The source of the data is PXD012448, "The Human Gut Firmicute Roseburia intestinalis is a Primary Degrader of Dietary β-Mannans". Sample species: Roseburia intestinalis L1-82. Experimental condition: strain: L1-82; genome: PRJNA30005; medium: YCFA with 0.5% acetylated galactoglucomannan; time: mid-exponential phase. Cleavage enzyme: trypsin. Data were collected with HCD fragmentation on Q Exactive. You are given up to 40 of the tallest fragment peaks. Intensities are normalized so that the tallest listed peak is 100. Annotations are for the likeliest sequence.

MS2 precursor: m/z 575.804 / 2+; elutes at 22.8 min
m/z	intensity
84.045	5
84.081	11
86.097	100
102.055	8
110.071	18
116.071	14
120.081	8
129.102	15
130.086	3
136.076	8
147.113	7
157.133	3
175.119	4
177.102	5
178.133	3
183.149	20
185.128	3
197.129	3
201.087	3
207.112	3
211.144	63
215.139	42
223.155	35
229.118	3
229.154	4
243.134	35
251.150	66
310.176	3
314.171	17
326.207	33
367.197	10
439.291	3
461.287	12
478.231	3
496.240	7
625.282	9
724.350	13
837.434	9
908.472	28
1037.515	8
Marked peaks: imm. E-18 (84.05), imm. K-17 (84.08), imm. L/I (86.10), imm. E (102.06), y1-18 (129.10), y1-17 (130.09), imm. Y (136.08), y1 (147.11), AL-28 internal (157.13), AL internal (185.13), EA internal (201.09), a2 (215.14), VE internal (229.12), b2 (243.13), y2 (310.18), b3 (314.17), y3 (367.20), y4-18 (478.23), y4 (496.24), y5 (625.28), y6 (724.35), y7 (837.43), y8 (908.47), y9 (1037.52)
Plausible peptides:
- IEALVEEGYK: 99%
Calculated monoisotopic mass: 1149.5918 Da | Share of listed intensity explained: 55% | Bonds covered: 9 of 9 | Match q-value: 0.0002 | Residues whose order the peaks leave open: none